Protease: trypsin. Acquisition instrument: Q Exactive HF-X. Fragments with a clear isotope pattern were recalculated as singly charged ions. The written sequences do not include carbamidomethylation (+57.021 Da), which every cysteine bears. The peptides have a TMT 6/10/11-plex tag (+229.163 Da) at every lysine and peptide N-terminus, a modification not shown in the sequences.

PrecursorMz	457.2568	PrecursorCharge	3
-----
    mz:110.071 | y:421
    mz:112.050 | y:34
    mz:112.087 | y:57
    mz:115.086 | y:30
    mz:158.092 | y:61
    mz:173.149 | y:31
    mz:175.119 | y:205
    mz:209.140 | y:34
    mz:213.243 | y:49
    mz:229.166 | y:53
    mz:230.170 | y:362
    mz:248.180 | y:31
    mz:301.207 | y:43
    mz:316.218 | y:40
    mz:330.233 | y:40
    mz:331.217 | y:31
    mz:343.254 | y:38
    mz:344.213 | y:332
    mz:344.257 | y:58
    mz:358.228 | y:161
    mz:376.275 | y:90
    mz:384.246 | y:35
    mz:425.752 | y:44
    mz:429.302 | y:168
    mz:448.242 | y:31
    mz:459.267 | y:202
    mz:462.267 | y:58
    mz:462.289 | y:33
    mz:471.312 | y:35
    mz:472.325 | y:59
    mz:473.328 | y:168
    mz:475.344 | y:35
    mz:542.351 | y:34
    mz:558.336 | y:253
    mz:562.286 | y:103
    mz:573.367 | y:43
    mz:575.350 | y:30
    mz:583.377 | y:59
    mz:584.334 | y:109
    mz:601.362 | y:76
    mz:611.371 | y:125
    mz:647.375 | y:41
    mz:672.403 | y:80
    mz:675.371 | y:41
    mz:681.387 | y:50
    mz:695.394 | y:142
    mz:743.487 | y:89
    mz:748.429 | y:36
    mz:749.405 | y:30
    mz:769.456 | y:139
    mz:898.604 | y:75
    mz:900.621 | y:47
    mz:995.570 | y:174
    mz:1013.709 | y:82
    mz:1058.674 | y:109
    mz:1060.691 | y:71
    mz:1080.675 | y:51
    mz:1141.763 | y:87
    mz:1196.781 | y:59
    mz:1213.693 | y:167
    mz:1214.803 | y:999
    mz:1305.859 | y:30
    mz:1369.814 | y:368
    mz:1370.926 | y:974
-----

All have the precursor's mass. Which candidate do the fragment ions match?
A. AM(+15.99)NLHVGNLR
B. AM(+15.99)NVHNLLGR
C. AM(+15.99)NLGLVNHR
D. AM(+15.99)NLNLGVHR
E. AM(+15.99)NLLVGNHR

Answer A: AM(+15.99)NLHVGNLR.

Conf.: 0.99
Peak assignments:
110.071  immonium H
112.087  immonium R-NH3
158.092  y1-NH3
175.119  y1
230.170  tag ion
301.207  b1
384.246  b2-CH4SO
448.242  b2
459.267  y4
558.336  y5
562.286  b3
611.371  b4-CH4SO
647.375  a4
675.371  b4
695.394  y6
748.429  b5-CH4SO